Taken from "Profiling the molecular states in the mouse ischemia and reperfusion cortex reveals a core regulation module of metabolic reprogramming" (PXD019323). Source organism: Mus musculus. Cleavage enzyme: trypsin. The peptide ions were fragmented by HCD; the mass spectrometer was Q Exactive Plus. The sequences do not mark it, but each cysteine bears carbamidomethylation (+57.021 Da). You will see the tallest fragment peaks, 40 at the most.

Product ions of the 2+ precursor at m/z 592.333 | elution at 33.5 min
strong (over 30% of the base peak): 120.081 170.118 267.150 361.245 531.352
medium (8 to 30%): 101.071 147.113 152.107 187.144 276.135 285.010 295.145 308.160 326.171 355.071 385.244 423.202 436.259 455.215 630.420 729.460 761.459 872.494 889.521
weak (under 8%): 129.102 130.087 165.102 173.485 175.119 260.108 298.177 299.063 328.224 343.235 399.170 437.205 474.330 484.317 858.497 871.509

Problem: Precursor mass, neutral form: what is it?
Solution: 1182.651 Da, i.e. (m/z − 1.00728) × 2.

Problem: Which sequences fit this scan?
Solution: FFQMVGLK[+86.0368]K
Estimated probability: 90%

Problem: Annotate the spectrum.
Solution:
147.113 y1
361.245 y2
474.330 y3
531.352 y4
630.420 y5
761.459 y6
889.521 y7
295.145 b2
423.202 b3
129.102 y1-H2O
130.087 y1-NH3
343.235 y2-H2O
872.494 y7-NH3
267.150 a2
260.108 QM internal
276.135 FQ internal
328.224 LK[+86.0368] internal
385.244 GLK[+86.0368] internal
484.317 VGLK[+86.0368] internal
101.071 imm(Q)
120.081 imm(F)

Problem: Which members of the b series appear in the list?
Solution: b2 and b3.

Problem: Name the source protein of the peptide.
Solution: Parvalbumin alpha (Pvalb, P32848), residues 30 to 38.

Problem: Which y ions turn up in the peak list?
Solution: y1, y2, y3, y4, y5, y6 and y7.